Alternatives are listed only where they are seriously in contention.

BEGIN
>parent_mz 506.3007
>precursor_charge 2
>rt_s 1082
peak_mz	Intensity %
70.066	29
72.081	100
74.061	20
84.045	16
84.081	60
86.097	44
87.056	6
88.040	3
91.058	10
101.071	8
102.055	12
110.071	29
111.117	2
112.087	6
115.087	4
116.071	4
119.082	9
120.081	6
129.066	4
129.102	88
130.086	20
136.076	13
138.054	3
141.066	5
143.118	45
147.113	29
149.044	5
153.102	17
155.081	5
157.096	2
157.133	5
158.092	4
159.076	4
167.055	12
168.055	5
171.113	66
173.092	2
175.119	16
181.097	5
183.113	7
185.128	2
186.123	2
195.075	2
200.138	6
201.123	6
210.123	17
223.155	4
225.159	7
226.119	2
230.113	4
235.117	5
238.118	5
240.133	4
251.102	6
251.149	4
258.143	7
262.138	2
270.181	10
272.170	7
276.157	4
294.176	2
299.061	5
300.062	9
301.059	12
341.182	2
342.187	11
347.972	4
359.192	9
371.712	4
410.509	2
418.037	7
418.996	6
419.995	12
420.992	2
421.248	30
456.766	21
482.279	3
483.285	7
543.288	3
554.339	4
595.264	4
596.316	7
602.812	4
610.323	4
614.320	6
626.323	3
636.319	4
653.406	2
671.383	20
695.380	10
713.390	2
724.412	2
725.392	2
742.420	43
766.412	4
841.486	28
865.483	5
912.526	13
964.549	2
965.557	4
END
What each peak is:
* 147.113 = y1 +K
* 262.138 = y2 +D
* 359.192 = y3 +P
* 671.383 = y6 +GRV
* 742.420 = y7 +A
* 371.712 = y7++
* 841.486 = y8 +V
* 421.248 = y8++
* 912.526 = y9 +A
* 456.766 = y9++
* 171.113 = b2 +VA
* 270.181 = b3 +V
* 554.339 = b6 +AGR
* 653.406 = b7 +V
* 865.483 = b9 +PD
* 129.102 = y1-H2O
* 130.086 = y1-NH3
* 341.182 = y3-H2O
* 724.412 = y7-H2O
* 725.392 = y7-NH3
* 153.102 = b2-H2O
* 143.118 = a2
* 101.071 = internal-AG-CO
* 129.066 = internal-AG
* 70.066 = immonium P
* 72.081 = immonium V
* 84.081 = immonium K-NH3
* 88.040 = immonium D
* 112.087 = immonium R-NH3
Sequences that fit:
- VAVAGRVPDK - high
Formula: C44H78N14O13
Calculated mass: 1010.5873 Da
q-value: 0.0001
Measured neutral mass: 1010.587 Da
Residues whose order the peaks leave open: G5-R6

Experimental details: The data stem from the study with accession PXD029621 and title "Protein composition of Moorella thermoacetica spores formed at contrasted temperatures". The material is from Moorella thermoacetica ATCC 39073. Experimental condition: strain: ATCC 39073; material: spores; treatment: sporulation at 55 °C; medium: meat liver agar; extract: total spore protein extract. Enzymatic digestion was performed using trypsin. The instrument in this experiment was Exactive Plus; ions were fragmented by HCD.